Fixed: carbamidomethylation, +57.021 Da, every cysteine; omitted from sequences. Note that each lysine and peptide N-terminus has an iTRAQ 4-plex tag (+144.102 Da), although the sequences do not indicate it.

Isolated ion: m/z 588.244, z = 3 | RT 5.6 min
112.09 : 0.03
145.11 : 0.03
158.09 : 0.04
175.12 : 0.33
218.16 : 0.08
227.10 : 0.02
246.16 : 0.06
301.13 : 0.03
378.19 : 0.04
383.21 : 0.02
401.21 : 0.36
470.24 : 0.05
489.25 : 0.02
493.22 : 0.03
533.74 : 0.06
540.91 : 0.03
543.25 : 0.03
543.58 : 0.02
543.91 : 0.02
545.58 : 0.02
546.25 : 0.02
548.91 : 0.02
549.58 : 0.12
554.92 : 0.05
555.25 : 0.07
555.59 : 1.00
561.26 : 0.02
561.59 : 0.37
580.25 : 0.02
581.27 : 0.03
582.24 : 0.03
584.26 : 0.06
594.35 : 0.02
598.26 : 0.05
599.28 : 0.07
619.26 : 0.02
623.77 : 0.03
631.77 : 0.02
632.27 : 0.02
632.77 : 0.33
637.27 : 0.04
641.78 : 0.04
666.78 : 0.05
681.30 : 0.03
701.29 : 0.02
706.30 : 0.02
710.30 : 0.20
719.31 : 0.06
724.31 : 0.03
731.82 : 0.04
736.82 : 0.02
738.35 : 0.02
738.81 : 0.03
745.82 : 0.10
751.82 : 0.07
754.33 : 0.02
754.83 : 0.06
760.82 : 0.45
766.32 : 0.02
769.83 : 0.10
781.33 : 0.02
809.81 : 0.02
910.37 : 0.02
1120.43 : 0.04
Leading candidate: TSCSGSGERES[Phospho]PER (firm)
Elemental formula: C61[13C]3H108N22[15N]O31PS
Share of listed intensity explained: 61%
Bond coverage: 11 of 13
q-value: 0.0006
From protein: tRNA endonuclease ANKZF1 (ANKZF1, Q9H8Y5)
Residues: 46-59
Measured neutral mass: 1761.710 Da
Peak assignments:
112.09 imm(R-NH3)
158.09 y1-NH3
175.12 y1
218.16 a1
227.10 internal PE
246.16 b1
378.19 y6-H3PO4²⁺
383.21 y3-H2O
401.21 y3
470.24 y4-H3PO4
493.22 b3
533.74 b9²⁺
543.25 y10-H3PO4²⁺
555.59 precursor-H3PO4³⁺
580.25 b4
582.24 precursor-H2O³⁺
598.26 b10²⁺
599.28 y5-H3PO4
619.26 b5-H2O
632.77 b11-H3PO4²⁺
637.27 b5
666.78 y12-H3PO4²⁺
681.30 b12-H3PO4²⁺
706.30 b6-H2O
710.30 y13-H3PO4²⁺
724.31 b6
745.82 b13-H3PO4²⁺
781.33 b7
910.37 b8

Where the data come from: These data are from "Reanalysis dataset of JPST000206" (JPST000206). Organism of origin: Homo sapiens. Conditions of this sample: strain: HCT116; material: cells; extract: IMAC phosphopeptide enrichment; itraq mix: metastatic clone (116, 117) and non-metastatic parent clone (114, 115). Protein cleavage by trypsin. Instrument | LTQ Orbitrap Velos.